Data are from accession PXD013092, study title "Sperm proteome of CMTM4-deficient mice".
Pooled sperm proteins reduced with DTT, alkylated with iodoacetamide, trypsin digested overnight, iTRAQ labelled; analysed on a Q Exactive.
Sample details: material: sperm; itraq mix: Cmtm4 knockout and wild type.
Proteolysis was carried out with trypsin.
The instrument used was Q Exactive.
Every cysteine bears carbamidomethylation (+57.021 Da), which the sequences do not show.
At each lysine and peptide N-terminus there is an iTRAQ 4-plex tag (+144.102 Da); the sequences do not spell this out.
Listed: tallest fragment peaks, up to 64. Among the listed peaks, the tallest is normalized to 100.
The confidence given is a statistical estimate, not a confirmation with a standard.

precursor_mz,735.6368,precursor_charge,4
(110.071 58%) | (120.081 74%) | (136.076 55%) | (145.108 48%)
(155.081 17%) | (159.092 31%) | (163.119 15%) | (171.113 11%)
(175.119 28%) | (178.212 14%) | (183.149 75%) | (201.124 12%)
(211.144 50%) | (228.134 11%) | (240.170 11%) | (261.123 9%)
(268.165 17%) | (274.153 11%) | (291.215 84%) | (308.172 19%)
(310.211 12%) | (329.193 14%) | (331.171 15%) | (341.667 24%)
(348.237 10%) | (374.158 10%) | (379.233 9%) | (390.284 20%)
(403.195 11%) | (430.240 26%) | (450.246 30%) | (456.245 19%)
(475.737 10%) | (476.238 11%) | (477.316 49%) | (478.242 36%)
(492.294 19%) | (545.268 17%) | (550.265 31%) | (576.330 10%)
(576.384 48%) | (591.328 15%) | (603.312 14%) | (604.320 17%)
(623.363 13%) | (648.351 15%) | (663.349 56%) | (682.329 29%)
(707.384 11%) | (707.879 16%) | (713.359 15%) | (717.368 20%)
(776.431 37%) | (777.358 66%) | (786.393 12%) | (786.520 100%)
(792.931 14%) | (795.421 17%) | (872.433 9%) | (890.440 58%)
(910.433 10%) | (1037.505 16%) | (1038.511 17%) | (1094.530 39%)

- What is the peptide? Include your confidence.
  EEFLIPIYHQVAVQFADLHDTPGR
Est. probability: 0.99

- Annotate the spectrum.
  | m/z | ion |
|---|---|
| 120.081 | imm. F |
| 110.071 | imm. H |
| 663.349 | b4 |
| 136.076 | imm. Y |
| 145.108 | tag ion |
| 776.431 | b5 |
| 550.265 | b3 |
| 682.329 | y6 |
| 175.119 | y1 |
| 430.240 | y4 |
| 341.667 | y6²⁺ |
| 545.268 | y5 |
| 707.879 | b10²⁺ |
| 792.931 | b12²⁺ |
| 329.193 | y3 |
| 403.195 | b2 |
| 274.153 | b1 |
| 476.238 | y13³⁺ |
| 910.433 | y8 |

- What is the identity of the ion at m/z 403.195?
  That peak, m/z 403.195, is b2: the first 2 residues (EE), charge 1+.

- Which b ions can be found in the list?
  b1, b2, b3, b4, b5, b10 and b12.

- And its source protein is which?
  Acetyl-CoA carboxylase 1 (Acaca, Q5SWU9), residues 2171 to 2194.

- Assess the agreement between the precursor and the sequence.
  The m/z should be 735.6348 in theory, so the error is +2.8 ppm.